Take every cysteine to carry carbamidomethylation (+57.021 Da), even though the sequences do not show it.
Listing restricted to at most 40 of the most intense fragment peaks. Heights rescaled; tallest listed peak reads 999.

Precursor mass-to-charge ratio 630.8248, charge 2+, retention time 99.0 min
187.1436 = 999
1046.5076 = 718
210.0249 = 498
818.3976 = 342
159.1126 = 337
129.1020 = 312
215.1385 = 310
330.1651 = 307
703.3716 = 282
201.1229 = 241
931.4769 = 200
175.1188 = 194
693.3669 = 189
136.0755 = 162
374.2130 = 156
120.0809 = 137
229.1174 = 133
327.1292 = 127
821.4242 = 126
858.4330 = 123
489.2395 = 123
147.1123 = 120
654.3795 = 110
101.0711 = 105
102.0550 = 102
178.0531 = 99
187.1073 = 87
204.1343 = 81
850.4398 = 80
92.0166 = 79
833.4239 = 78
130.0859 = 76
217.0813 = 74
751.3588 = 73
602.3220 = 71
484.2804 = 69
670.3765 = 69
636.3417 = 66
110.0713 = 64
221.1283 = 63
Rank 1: TLDLDTLDAQR, near certain
Molecular formula: C52H89N15O21
Calculated mass: 1259.6357 Da
Precursor mass error: -0.6 ppm
Bonds covered: 8 of 10
Protein match: Titin (sls, Q9I7U4)
Organism: Drosophila melanogaster
Neutral mass: 1259.635 Da
Fragment assignments: 101.0711 = immonium Q | 175.1188 = y1 | 187.1436 = a2 | 201.1229 = int. LD-CO | 215.1385 = b2 | 217.0813 = int. DT | 229.1174 = int. LD | 330.1651 = b3 | 374.2130 = y3 | 489.2395 = y4 | 602.3220 = y5 | 703.3716 = y6 | 818.3976 = y7 | 931.4769 = y8 | 1046.5076 = y9

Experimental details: Species: Drosophila melanogaster. Proteolysis was carried out with trypsin. Instrument: Q Exactive.